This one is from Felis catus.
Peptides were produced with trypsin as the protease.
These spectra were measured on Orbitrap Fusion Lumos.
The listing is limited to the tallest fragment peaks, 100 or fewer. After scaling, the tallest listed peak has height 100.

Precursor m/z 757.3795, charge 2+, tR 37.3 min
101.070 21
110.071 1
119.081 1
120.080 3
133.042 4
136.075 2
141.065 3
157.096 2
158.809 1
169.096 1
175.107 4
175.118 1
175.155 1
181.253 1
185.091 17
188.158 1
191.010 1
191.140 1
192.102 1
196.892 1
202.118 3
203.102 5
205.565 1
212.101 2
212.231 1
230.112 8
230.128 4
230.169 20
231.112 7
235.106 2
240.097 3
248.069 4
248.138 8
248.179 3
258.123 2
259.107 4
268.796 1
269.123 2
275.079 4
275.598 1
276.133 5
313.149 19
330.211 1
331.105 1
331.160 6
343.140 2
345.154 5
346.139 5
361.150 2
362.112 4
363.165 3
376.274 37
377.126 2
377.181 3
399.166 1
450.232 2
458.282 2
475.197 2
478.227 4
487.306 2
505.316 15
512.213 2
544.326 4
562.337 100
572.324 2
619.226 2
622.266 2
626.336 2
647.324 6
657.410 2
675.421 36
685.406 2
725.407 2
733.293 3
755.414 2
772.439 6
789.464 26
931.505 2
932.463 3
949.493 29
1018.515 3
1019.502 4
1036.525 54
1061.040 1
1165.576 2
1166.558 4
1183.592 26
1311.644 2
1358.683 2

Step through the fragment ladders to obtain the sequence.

From precursor m/z 757.3795 and charge 2+, the neutral mass comes to 1512.744 Da.

Starting from water plus a proton (19.018), the y series reads from the C-terminus:
y1 376.274: +357.256 = K(+229.16)
y2 505.316: +129.042 = E
y3 562.337: +57.021 = G
y4 675.421: +113.084 = L/I
y5 789.464: +114.043 = N
y6 949.493: +160.029 = C(+57.02)
y7 1036.525: +87.032 = S
y8 1183.592: +147.067 = F
y9 1311.644: +128.052 = Q
Difference between MH+ and the last y ion: 202.11 = perhaps T + T

b ladder (N-terminus first), start = proton (1.007):
b2 203.102: +202.095 = a gap that fits A + M, or T + T (order open)
b3 331.160: +128.058 = Q
b4 478.227: +147.067 = F

Combined: [202.095 Da]QFSC[Carbamidomethyl]NLGEK[TMT6plex]. These steps give only the mass of each gap. I and L are not distinguished.

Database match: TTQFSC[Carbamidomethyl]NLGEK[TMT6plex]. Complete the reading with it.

TT weighs 202.095, for the gap of 202.095.
The whole peptide comes to 1512.745 Da, against 1512.744 measured.

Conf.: high, 99%
What each peak is:
101.07	immonium Q
120.08	immonium F
133.04	immonium C(cam)
175.11	a2
185.09	b2-18
202.12	int. TQ-28
203.10	b2
212.10	int. TQ-18
230.11	int. TQ
230.17	whole tag
235.11	int. FS
248.07	int. SC[Carbamidomethyl]
248.14	int. QF-28
275.08	int. C[Carbamidomethyl]N
276.13	int. QF
313.15	b3-18
331.16	b3
345.15	int. QFS-18
362.11	int. SC[Carbamidomethyl]N
363.17	int. QFS
376.27	y1
377.18	int. TQF
450.23	a4
475.20	int. SC[Carbamidomethyl]NL
478.23	b4
487.31	y2-18
505.32	y2
544.33	y3-18
562.34	y3
647.32	y9-18^2+
657.41	y4-18
675.42	y4
772.44	y5-17
789.46	y5
932.46	y6-17
949.49	y6
1018.52	y7-18
1019.50	y7-17
1036.53	y7
1165.58	y8-18
1166.56	y8-17
1183.59	y8
1311.64	y9